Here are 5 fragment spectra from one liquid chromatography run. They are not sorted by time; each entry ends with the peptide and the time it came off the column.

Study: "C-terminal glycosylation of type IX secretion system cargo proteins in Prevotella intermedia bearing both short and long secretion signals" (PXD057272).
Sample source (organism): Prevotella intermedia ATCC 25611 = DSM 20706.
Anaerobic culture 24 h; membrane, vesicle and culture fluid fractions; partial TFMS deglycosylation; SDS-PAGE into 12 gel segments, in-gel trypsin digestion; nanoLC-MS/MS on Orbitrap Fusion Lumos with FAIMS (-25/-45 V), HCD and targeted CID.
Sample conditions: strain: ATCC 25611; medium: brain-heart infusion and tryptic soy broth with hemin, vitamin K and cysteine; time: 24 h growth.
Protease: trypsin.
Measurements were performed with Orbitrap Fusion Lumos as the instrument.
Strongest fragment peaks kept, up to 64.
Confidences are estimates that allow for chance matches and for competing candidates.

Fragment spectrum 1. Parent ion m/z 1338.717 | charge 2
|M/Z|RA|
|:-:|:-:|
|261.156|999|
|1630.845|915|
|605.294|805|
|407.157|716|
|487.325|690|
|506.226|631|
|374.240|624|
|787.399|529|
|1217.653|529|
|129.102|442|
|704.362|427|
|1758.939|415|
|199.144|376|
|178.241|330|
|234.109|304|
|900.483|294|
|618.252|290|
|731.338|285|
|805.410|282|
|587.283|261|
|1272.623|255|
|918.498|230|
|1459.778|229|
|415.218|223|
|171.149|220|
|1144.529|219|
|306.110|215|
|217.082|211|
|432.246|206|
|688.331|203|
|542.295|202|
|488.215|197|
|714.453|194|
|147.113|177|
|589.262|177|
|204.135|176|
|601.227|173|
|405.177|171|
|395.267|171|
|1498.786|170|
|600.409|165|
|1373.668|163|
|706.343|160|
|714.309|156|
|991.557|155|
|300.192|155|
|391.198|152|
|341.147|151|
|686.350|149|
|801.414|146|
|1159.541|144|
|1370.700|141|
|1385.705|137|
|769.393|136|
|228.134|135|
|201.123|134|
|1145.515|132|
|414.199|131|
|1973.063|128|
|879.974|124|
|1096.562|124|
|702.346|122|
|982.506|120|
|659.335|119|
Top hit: VVTDW[+3.9949]VTIKPNTTPENYNILIGGK
How sure: 90%
Peak assignments: 129.102 (y1-H2O), 147.113 (y1), 171.149 (a2), 199.144 (b2), 201.123 (int. VT), 204.135 (y2), 217.082 (int. TD), 228.134 (int. NI), 261.156 (y3), 300.192 (b3), 306.110 (int. DW[+3.9949]), 341.147 (int. PEN), 374.240 (y4), 391.198 (int. W[+3.9949]VT), 405.177 (int. DW[+3.9949]V), 407.157 (int. TDW[+3.9949]), 414.199 (int. PNTT), 415.218 (b4), 487.325 (y5), 506.226 (int. VTDW[+3.9949]), 587.283 (b5-H2O), 600.409 (y6), 605.294 (b5), 618.252 (int. PENYN), 686.350 (b6-H2O), 704.362 (b6), 714.453 (y7), 731.338 (int. PENYNI), 787.399 (b7-H2O), 805.410 (b7), 879.974 (y16++), 900.483 (b8-H2O), 918.498 (b8), 991.557 (y9), 1217.653 (y11), 1459.778 (b13), 1630.845 (y15), 1758.939 (y16), 1973.063 (y18)
RT (min): 45.9

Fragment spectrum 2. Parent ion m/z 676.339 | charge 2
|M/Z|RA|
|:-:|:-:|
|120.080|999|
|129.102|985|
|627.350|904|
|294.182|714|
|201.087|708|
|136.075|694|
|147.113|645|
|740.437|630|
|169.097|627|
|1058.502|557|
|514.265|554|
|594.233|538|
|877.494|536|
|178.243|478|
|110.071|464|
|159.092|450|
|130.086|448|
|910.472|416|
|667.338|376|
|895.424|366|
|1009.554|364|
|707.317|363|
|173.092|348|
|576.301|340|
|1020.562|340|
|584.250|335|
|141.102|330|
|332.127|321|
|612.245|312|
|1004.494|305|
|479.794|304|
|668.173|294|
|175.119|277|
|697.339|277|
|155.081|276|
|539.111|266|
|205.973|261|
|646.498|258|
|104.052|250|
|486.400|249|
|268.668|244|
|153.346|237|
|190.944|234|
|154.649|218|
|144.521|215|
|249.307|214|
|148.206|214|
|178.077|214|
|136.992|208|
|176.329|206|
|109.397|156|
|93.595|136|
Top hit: EAME[+14.0157]HILGYFK
How sure: 90%
Peak assignments: 104.052 (imm(M)), 110.071 (imm(H)), 120.080 (imm(F)), 129.102 (y1-H2O), 130.086 (y1-NH3), 136.075 (imm(Y)), 147.113 (y1), 173.092 (a2), 201.087 (b2), 294.182 (y2), 332.127 (b3), 514.265 (y4), 576.301 (y9++), 584.250 (a5), 594.233 (b5-H2O), 612.245 (b5), 627.350 (y5), 667.338 (prec-H2O++), 707.317 (b6-H2O), 740.437 (y6), 877.494 (y7), 895.424 (b8), 1020.562 (y8), 1058.502 (b9)
RT (min): 41.4

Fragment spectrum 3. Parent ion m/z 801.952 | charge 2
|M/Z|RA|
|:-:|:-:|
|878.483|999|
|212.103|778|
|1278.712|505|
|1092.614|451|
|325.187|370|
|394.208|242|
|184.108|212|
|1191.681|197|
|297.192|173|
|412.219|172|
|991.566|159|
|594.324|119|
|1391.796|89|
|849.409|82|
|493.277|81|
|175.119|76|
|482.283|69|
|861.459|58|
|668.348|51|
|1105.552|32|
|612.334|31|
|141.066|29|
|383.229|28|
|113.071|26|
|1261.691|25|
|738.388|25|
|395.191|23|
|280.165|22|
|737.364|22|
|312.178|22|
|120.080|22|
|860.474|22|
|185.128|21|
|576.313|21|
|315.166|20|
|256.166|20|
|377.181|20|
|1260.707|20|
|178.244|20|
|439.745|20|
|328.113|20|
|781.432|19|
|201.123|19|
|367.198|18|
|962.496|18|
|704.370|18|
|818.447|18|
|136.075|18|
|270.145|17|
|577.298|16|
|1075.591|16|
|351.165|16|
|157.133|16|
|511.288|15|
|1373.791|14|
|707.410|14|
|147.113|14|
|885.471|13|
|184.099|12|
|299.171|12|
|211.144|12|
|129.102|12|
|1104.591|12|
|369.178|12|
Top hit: [+26.0157]-NALSVTIPLGEGIHR
How sure: 90%
Peak assignments: 113.071 (a1), 141.066 (b1), 157.133 (int. AL-CO), 175.119 (y1), 184.108 (a2), 185.128 (int. AL), 201.123 (int. LS), 211.144 (int. IP), 212.103 (b2), 297.192 (a3), 312.178 (y2), 325.187 (b3), 394.208 (b4-H2O), 395.191 (b4-NH3), 412.219 (b4), 439.745 (y8++), 482.283 (y4), 493.277 (b5-H2O), 511.288 (b5), 594.324 (b6-H2O), 612.334 (b6), 668.348 (y6), 707.410 (b7-H2O), 781.432 (y7), 860.474 (y8-H2O), 861.459 (y8-NH3), 878.483 (y8), 991.566 (y9), 1075.591 (y10-NH3), 1092.614 (y10), 1104.591 (b11-NH3), 1191.681 (y11), 1260.707 (y12-H2O), 1261.691 (y12-NH3), 1278.712 (y12), 1373.791 (y13-H2O), 1391.796 (y13)
RT (min): 44.7

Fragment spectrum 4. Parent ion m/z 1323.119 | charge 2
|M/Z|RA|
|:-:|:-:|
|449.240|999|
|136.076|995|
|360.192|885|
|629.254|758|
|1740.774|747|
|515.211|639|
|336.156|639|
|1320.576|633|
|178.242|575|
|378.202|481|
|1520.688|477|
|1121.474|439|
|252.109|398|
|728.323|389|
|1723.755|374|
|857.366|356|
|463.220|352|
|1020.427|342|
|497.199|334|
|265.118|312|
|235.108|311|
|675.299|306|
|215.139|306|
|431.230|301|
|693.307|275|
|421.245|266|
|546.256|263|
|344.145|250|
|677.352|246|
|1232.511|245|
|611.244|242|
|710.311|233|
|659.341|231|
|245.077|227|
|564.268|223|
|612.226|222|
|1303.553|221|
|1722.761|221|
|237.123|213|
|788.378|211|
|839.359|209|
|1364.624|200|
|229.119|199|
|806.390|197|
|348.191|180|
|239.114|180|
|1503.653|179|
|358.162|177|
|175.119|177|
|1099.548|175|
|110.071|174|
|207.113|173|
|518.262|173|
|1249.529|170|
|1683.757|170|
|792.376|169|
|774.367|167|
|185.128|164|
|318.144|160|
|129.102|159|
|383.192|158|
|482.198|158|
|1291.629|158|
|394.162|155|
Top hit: LTYALDEVGYSIAQTYEVNHTEE
How sure: 99%
Peak assignments: 110.071 (imm(H)), 136.076 (imm(Y)), 185.128 (int. AL), 207.113 (int. YA-CO), 215.139 (b2), 229.119 (int. LD), 235.108 (int. YA), 237.123 (int. TY-CO), 239.114 (int. HT), 245.077 (int. DE), 252.109 (int. NH), 265.118 (int. TY), 318.144 (int. TYA-H2O), 336.156 (int. TYA), 344.145 (int. DEV), 348.191 (int. YAL), 358.162 (int. LDE), 360.192 (b3-H2O), 378.202 (b3), 394.162 (int. TYE), 421.245 (a4), 431.230 (b4-H2O), 449.240 (b4), 463.220 (int. YALD), 482.198 (int. NHTE), 497.199 (y4-H2O), 515.211 (y4), 611.244 (y5-H2O), 612.226 (y5-NH3), 629.254 (y5), 659.341 (b6-H2O), 677.352 (b6), 710.311 (y6-H2O), 728.323 (y6), 788.378 (b7-H2O), 806.390 (b7), 839.359 (y7-H2O), 857.366 (y7), 1020.427 (y8), 1121.474 (y9), 1232.511 (y10-NH3), 1249.529 (y10), 1303.553 (y11-NH3), 1320.576 (y11), 1503.653 (y13-NH3), 1520.688 (y13), 1683.757 (y14), 1722.761 (y15-H2O), 1723.755 (y15-NH3), 1740.774 (y15)
RT (min): 51.0

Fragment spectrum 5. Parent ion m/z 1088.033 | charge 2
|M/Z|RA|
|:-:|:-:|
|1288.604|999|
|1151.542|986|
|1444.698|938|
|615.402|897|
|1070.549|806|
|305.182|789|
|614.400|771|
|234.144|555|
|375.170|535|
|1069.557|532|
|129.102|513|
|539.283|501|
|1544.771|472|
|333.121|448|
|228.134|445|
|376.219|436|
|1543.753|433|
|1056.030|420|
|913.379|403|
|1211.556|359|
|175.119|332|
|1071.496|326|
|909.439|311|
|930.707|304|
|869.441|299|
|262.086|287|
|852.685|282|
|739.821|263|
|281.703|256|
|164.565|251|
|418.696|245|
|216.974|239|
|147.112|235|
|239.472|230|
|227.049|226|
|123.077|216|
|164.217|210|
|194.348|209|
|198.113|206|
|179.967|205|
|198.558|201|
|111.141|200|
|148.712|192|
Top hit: INM[+15.9949]ASVVGVHGNAGQANYAASK
How sure: 99%
Peak assignments: 129.102 (y1-H2O), 147.112 (y1), 228.134 (b2), 234.144 (y2), 262.086 (int. NM[+15.9949]), 305.182 (y3), 333.121 (int. NM[+15.9949]A), 375.170 (b3), 376.219 (y4), 539.283 (y5), 909.439 (y9), 1056.030 (prec-CH4SO++), 1151.542 (y12), 1288.604 (y13), 1444.698 (y15), 1543.753 (y16)
RT (min): 26.3